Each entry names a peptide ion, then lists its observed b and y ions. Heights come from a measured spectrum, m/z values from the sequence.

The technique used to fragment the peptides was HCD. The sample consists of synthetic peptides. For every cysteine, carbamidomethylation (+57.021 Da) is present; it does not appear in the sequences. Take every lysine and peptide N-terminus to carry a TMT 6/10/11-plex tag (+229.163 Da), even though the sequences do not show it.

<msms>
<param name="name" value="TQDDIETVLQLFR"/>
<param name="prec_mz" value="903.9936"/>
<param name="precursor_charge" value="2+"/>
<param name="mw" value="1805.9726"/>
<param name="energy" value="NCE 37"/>
<mz_array>175.119 322.187 331.218 435.271 459.276 563.330 574.303 617.346 676.414 689.330 775.482 802.414 876.530 931.457 1005.573 1032.505 1118.657 1131.573 1233.684 1244.657 1348.711 1372.716 1476.769 1485.800 1632.868</mz_array>
<intensity_array>56 11 41 11 19 11 70 7 15 100 11 30 37 41 22 37 67 33 48 22 19 11 19 4 11</intensity_array>
<ion>"y1+" "y2+" "b1+" "y3+" "b2+" "y4+" "b3+" "y10++" "y5+" "b4+" "y6+" "b5+" "y7+" "b6+" "y8+" "b7+" "y9+" "b8+" "y10+" "b9+" "y11+" "b10+" "y12+" "b11+" "b12+"</ion>
</msms>

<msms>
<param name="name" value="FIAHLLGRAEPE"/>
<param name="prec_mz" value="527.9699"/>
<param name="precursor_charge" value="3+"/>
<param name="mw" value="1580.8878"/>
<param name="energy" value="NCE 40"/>
<mz_array>148.060 245.113 349.713 377.239 406.255 462.797 490.323 511.275 561.360 569.358 601.294 658.315 669.398 698.419 771.400 811.503 884.484 1021.543 1092.580</mz_array>
<intensity_array>4 20 15 26 4 1 44 1 100 1 1 16 3 9 40 1 20 1 2</intensity_array>
<ion>"y1+" "y2+" "b4++" "b1+" "b5++" "b6++" "b2+" "y9++" "b3+" "b8++" "y5+" "y6+" "b10++" "b4+" "y7+" "b5+" "y8+" "y9+" "y10+"</ion>
</msms>

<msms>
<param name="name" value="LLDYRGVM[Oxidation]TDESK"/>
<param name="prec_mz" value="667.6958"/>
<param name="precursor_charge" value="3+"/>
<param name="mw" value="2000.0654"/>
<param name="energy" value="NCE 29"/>
<mz_array>343.254 376.276 445.768 456.338 463.308 474.279 523.813 571.365 592.350 597.331 705.368 707.377 715.861 734.429 769.890 773.374 808.425 813.406 829.917 955.460 1111.550 1625.804</mz_array>
<intensity_array>14 14 8 9 18 2 2 100 30 1 7 22 38 5 1 2 14 1 3 2 2 3</intensity_array>
<ion>"b1+" "y1+" "b5++" "b2+" "y2+" "b6++" "b7++" "b3+" "y3+" "b8++" "b10++" "y4+" "y10++" "b4+" "b11++" "y11++" "y5+" "b12++" "y12++" "y6+" "y8+" "b12+"</ion>
</msms>

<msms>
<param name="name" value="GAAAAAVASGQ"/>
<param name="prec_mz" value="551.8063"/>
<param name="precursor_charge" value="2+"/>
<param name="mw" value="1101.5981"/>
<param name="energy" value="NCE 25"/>
<mz_array>147.076 204.098 291.130 358.229 362.167 429.266 461.235 500.303 532.273 571.340 642.377 741.446 812.483 899.515 956.536</mz_array>
<intensity_array>76 67 64 2 42 3 9 8 2 22 100 98 90 51 30</intensity_array>
<ion>"y1+" "y2+" "y3+" "b2+" "y4+" "b3+" "y5+" "b4+" "y6+" "b5+" "b6+" "b7+" "b8+" "b9+" "b10+"</ion>
</msms>

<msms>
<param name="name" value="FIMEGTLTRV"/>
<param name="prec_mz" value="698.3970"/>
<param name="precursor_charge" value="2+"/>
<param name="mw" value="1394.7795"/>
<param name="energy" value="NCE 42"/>
<mz_array>118.086 274.187 375.235 377.239 488.319 490.323 589.367 621.363 639.858 646.388 750.406 775.431 807.427 906.471 908.475 1019.555 1021.559 1122.607</mz_array>
<intensity_array>2 10 7 100 3 58 2 39 8 37 27 7 41 15 31 15 5 7</intensity_array>
<ion>"y1+" "y2+" "y3+" "b1+" "y4+" "b2+" "y5+" "b3+" "b9++" "y6+" "b4+" "y7+" "b5+" "y8+" "b6+" "y9+" "b7+" "b8+"</ion>
</msms>

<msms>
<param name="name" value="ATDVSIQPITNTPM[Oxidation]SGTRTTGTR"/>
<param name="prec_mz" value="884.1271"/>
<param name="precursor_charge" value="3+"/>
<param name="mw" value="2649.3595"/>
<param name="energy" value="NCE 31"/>
<mz_array>175.119 301.207 517.282 616.350 703.382 816.466 853.928 944.525 1067.550 1175.587</mz_array>
<intensity_array>17 17 67 33 50 50 33 100 50 17</intensity_array>
<ion>"y1+" "b1+" "b3+" "b4+" "b5+" "b6+" "y16++" "b7+" "y20++" "y22++"</ion>
</msms>

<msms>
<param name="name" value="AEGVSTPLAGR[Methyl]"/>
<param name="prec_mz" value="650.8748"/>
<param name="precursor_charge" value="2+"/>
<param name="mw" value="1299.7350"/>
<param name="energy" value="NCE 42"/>
<mz_array>189.135 246.156 301.207 317.193 430.250 487.271 527.330 586.340 628.378 673.372 715.410 774.419 814.478 871.500 984.556 1000.542 1055.593 1112.615</mz_array>
<intensity_array>100 11 51 9 37 48 24 35 5 29 11 32 3 15 5 7 3 2</intensity_array>
<ion>"y1+" "y2+" "b1+" "y3+" "b2+" "b3+" "y5+" "b4+" "y6+" "b5+" "y7+" "b6+" "y8+" "y9+" "b8+" "y10+" "b9+" "b10+"</ion>
</msms>

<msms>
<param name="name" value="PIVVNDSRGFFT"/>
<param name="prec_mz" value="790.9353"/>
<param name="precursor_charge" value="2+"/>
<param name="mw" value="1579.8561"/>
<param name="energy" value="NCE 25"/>
<mz_array>267.134 440.307 539.375 555.827 584.338 638.444 657.872 714.357 731.406 752.487 829.384 867.514 943.427 954.546 1042.495 1141.564 1254.648</mz_array>
<intensity_array>6 15 16 15 2 9 11 100 39 2 2 76 4 1 7 7 2</intensity_array>
<ion>"y2+" "b2+" "b3+" "b8++" "b9++" "b4+" "b10++" "y6+" "b11++" "b5+" "y7+" "b6+" "y8+" "b7+" "y9+" "y10+" "y11+"</ion>
</msms>

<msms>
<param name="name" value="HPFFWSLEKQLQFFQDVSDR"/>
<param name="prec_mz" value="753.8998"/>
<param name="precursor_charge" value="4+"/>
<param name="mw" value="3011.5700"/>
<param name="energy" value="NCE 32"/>
<mz_array>175.119 232.645 290.146 306.179 360.170 367.229 377.178 379.713 433.704 464.282 472.753 476.246 516.269 544.310 572.811 586.996 591.273 611.350 624.691 637.332 667.377 716.400 719.332 758.419 815.961 866.400 870.468 879.990 934.989 936.532 944.498 991.531 1000.562 1013.469 1031.530 1035.047 1074.096 1128.087 1141.527 1147.630 1201.621 1254.611 1382.670</mz_array>
<intensity_array>36 2 4 41 5 100 21 56 7 6 46 48 69 49 8 44 59 50 23 19 9 11 58 69 39 55 31 37 38 33 13 28 30 66 9 47 10 22 30 3 11 6 4</intensity_array>
<ion>"y1+" "b2++" "y2+" "b3++" "y6++" "b1+" "y3+" "b4++" "y7++" "b2+" "b5++" "y4+" "b6++" "b9+++" "b7++" "b10+++" "y5+" "b3+" "b11+++" "b8++" "b12+++" "b13+++" "y6+" "b4+" "b9++" "y7+" "y12++" "b10++" "y13++" "b11++" "b5+" "y14++" "b12++" "y8+" "b6+" "y15++" "b13++" "y16++" "y9+" "b14++" "y17++" "y10+" "y11+"</ion>
</msms>

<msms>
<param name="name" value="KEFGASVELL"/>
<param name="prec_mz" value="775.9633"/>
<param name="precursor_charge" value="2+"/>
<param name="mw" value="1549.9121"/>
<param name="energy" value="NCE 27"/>
<mz_array>132.102 245.186 374.229 496.302 539.818 587.428 589.353 653.874 710.416 716.471 863.539 991.598 1078.630 1177.698 1306.741</mz_array>
<intensity_array>2 4 1 4 9 1 21 100 94 2 1 2 1 2 2</intensity_array>
<ion>"y1+" "y2+" "y3+" "b5++" "b6++" "b1+" "b7++" "b8++" "b9++" "b2+" "b3+" "b5+" "b6+" "b7+" "b8+"</ion>
</msms>

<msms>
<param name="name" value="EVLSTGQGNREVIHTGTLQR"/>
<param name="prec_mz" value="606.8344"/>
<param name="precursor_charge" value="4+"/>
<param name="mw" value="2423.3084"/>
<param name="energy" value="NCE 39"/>
<mz_array>175.119 303.178 359.213 406.722 416.262 458.281 517.309 571.365 574.331 583.986 617.669 636.349 656.352 658.397 675.378 700.870 740.903 750.404 806.946 812.437 833.443 875.476 927.482</mz_array>
<intensity_array>29 6 14 17 7 29 12 20 60 7 4 11 4 16 76 60 11 100 89 17 13 8 11</intensity_array>
<ion>"y1+" "y2+" "b1+" "y7++" "y3+" "b2+" "y4+" "b3+" "y5+" "b14+++" "b15+++" "b10++" "y18+++" "b4+" "y6+" "b11++" "y13++" "b12++" "b13++" "y7+" "y15++" "b14++" "y17++"</ion>
</msms>